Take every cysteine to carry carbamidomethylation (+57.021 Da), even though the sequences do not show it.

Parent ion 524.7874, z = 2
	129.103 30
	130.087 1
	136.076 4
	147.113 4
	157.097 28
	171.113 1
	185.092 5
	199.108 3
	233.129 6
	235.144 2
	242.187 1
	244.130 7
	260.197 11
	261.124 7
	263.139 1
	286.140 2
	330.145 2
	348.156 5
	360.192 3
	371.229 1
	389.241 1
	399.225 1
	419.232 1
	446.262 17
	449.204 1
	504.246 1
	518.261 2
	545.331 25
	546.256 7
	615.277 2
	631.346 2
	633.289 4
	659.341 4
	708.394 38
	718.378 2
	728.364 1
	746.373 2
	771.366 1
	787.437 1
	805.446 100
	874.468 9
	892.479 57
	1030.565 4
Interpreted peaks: {"129.103": "a2", "130.087": "y1-NH3", "136.076": "immonium Y", "147.113": "y1", "157.097": "b2", "185.092": "int(SP)", "233.129": "int(PY-CO)", "235.144": "int(YV-CO)", "242.187": "y2-H2O", "244.130": "b3", "260.197": "y2", "261.124": "int(PY)", "263.139": "int(YV)", "286.140": "int(VGE)", "330.145": "int(SPY-H2O)", "348.156": "int(SPY)", "360.192": "int(PYV)", "371.229": "y3-H2O", "389.241": "y3", "399.225": "int(VGEL)", "446.262": "y4", "449.204": "int(YVGE)", "504.246": "b5", "545.331": "y5", "546.256": "int(PYVGE)", "659.341": "int(PYVGEL)", "708.394": "y6", "771.366": "b8-H2O", "787.437": "y7-H2O", "805.446": "y7", "874.468": "y8-H2O", "892.479": "y8"}
Ranked matches: {"GVSPYVGELK": "99%"}
Elemental formula: C48H77N11O15; Calculated mass: 1047.5601 Da; Matched intensity: 94%; Bond coverage: 8 of 9; Precursor neutral mass: 1047.560 Da; Order not fixed by the main ion series: G1-V2

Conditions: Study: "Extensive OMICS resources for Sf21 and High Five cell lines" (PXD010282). Species in the dataset: Spodoptera frugiperda and Trichoplusia ni. Sample details: strain: High Five; material: cells; extract: tryptic peptides, high pH reversed-phase prefractionated; method: MaxQuant Andromeda peak list, HCD FTMS. Peptides were produced with trypsin as the protease. Peaks come from MaxQuant's processed lists, in which most multiply charged fragments are given as 1+.